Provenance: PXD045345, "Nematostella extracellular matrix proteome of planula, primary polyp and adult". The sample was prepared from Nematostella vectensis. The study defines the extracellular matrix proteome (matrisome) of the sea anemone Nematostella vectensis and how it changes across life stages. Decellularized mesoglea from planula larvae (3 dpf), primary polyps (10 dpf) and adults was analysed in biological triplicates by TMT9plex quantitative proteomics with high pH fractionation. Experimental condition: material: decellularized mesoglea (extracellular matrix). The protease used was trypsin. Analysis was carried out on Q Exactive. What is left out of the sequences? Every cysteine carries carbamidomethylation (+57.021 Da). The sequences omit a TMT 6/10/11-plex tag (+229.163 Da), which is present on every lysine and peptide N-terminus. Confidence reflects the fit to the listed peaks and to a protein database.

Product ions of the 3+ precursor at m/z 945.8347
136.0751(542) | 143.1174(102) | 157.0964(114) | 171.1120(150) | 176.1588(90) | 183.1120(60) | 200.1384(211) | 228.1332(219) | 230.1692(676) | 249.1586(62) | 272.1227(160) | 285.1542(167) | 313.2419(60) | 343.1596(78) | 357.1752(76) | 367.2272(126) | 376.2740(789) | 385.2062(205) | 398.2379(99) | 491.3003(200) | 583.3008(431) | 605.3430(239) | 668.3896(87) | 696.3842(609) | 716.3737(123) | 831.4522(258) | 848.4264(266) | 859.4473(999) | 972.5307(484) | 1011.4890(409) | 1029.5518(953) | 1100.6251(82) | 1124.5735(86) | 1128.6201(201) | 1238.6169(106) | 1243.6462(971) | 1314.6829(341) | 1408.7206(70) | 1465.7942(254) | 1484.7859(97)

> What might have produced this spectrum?
HTDLYLGVDALGLNIYDQNDK 99%

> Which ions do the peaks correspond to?
136.0751 → Y immonium
143.1174 → int LG-CO
157.0964 → int GV
171.1120 → int LG
200.1384 → int LN-CO
228.1332 → int LN
230.1692 → tag ion
272.1227 → int GVD
285.1542 → int GLN
343.1596 → int GVDA
357.1752 → int DALG
367.2272 → b1
376.2740 → y1
385.2062 → int LGVD
398.2379 → int LGLN
491.3003 → y2
583.3008 → b3
605.3430 → y3
668.3896 → a4
696.3842 → b4
716.3737 → y4-NH3
831.4522 → a5
848.4264 → y5
859.4473 → b5
972.5307 → b6
1011.4890 → y6
1029.5518 → b7
1100.6251 → a8
1124.5735 → y7
1128.6201 → b8
1238.6169 → y8
1243.6462 → b9
1314.6829 → b10
1408.7206 → y10
1484.7859 → b12

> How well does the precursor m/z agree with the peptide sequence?
The m/z calculates to 945.8358, so the error is -1.2 ppm.